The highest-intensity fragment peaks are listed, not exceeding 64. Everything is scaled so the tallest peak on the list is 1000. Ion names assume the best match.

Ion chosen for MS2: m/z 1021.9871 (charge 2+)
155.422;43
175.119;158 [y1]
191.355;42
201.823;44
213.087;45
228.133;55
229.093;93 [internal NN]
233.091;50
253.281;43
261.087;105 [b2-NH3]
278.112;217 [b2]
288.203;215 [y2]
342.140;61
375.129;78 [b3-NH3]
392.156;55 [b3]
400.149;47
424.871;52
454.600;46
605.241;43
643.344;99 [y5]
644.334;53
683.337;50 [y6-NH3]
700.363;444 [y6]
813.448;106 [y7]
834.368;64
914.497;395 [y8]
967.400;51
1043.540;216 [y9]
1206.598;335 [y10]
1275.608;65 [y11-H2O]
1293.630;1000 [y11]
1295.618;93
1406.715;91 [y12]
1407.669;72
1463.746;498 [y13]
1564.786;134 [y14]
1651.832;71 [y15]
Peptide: YNNSTGISYETLGPEELR (99%)
Modifications: none
Monoisotopic mass: 2041.9593 Da
Mass error: +0.2 ppm
Protein's organism: Homo sapiens
Precursor neutral mass: 2041.960 Da

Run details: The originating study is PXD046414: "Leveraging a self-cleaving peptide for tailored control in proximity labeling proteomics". The sample is from Homo sapiens. Experimental condition: material: cells; extract: streptavidin pull-down of biotinylated proteins. The protease used was trypsin. MS instrument: Q Exactive HF. These are deconvoluted peaks, so an ion of higher charge, the precursor included, can appear at its 1+ m/z.